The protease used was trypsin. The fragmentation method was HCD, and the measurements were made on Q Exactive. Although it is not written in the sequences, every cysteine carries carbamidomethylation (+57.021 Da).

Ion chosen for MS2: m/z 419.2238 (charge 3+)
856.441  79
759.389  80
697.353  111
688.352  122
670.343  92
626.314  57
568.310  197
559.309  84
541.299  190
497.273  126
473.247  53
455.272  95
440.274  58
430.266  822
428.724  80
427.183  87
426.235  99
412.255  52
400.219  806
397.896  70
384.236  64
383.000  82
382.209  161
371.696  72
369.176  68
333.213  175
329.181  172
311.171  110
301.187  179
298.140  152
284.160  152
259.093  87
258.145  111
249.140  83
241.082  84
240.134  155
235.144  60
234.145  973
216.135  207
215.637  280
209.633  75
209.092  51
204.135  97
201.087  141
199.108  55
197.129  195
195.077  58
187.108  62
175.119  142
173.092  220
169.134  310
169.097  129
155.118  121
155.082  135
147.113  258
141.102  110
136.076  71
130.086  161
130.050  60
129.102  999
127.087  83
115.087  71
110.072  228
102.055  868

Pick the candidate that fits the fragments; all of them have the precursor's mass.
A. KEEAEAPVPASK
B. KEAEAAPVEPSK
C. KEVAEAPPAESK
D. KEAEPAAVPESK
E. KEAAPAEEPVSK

E fits best. Count the b and y ions that match: 3 for A, 6 for B, 3 for C, 7 for D and 17 for E.

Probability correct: 90%
Close rivals: AEKAPAEEPVSK (confidence 5%)
Annotation, taking the likeliest candidate:
mz,ion
102.055,immonium E
129.102,y1-H2O
130.086,y1-NH3
141.102,int. AP-CO
147.113,y1
169.097,int. AP
169.134,int. PV-CO
173.092,int. EA-CO
187.108,int. VS
197.129,int. PV
201.087,int. EA
215.637,y4²⁺
216.135,y2-H2O
234.145,y2
240.134,b2-H2O
241.082,int. EE-H2O
249.140,b5²⁺
258.145,b2
259.093,int. EE
284.160,int. PVS
298.140,int. PAE
301.187,a3
311.171,b3-H2O
329.181,b3
333.213,y3
369.176,int. EAAP
382.209,b4-H2O
400.219,b4
412.255,y4-H2O
427.183,int. PAEE
428.724,y8²⁺
430.266,y4
497.273,b5
541.299,y5-H2O
559.309,y5
568.310,b6
670.343,y6-H2O
688.352,y6
697.353,b7
759.389,y7
856.441,y8